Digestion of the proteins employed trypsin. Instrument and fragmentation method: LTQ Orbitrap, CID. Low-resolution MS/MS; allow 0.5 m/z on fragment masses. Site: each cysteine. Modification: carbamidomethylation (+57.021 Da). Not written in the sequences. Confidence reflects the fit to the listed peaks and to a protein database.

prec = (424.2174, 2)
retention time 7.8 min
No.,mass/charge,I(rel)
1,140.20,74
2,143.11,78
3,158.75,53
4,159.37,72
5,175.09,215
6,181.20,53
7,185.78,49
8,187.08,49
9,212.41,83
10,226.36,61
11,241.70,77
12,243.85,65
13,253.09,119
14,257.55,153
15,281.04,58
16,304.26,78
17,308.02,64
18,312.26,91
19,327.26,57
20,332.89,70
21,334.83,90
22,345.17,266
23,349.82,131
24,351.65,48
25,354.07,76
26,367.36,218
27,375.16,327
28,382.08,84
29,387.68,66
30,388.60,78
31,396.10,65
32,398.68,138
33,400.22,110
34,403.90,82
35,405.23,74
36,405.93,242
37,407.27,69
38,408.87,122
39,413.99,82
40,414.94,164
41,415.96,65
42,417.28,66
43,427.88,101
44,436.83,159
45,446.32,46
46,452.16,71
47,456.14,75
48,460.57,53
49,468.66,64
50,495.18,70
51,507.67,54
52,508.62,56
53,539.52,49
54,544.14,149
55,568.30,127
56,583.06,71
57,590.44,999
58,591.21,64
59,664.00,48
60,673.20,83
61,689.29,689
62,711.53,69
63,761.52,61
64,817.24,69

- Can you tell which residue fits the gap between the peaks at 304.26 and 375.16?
  The residue matching the gap of 70.90 is alanine (A), residue mass 71.04.

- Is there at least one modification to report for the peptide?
  Modifications to report: none.

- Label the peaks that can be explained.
  - y1, 175.09
- y2, 304.26
- y3, 375.16
- y5, 590.44
- y6, 689.29
- b4, 345.17
- b6, 544.14
- b7, 673.20
- b5-17, 456.14

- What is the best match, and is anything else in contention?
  {"SAVSQAER": "99%"}

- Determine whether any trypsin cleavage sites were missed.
  None present.

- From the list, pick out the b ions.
  b4, b6 and b7.

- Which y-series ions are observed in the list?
  y1, y2, y3, y5 and y6.

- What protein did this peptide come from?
  Cell division protein FtsA (ftsA, A0A2T5IR26), residues 74 to 81.